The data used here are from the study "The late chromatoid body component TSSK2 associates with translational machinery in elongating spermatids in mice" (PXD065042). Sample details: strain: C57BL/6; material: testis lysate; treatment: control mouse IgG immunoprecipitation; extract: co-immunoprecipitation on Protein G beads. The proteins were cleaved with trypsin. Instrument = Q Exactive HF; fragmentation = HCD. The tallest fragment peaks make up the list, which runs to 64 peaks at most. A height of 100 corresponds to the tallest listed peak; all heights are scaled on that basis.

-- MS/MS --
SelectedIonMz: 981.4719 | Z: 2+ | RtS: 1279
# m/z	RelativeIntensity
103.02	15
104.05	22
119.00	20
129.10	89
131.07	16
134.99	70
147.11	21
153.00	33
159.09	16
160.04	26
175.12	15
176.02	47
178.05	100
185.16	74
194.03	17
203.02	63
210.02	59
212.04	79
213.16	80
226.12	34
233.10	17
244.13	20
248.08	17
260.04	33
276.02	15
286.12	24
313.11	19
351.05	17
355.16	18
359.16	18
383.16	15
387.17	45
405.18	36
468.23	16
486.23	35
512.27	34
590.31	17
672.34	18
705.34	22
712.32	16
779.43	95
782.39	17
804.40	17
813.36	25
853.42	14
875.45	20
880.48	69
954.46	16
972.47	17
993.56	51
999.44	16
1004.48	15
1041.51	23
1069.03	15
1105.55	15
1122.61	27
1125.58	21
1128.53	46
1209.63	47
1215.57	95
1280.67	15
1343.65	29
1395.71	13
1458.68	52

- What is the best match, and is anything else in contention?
    ATMTVDKSSSTAYMELAR (confidence 99%)

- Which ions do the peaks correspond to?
  M immonium = 104.05, y1 = 175.12, b3-H2O = 286.12, b4-H2O = 387.17, b4 = 405.18, b5-H2O = 486.23, y12++ = 672.34, y6 = 782.39, y7 = 853.42, y8 = 954.46, prec-H2O++ = 972.47, y9 = 1041.51, y10 = 1128.53, y11 = 1215.57, y12 = 1343.65, y13 = 1458.68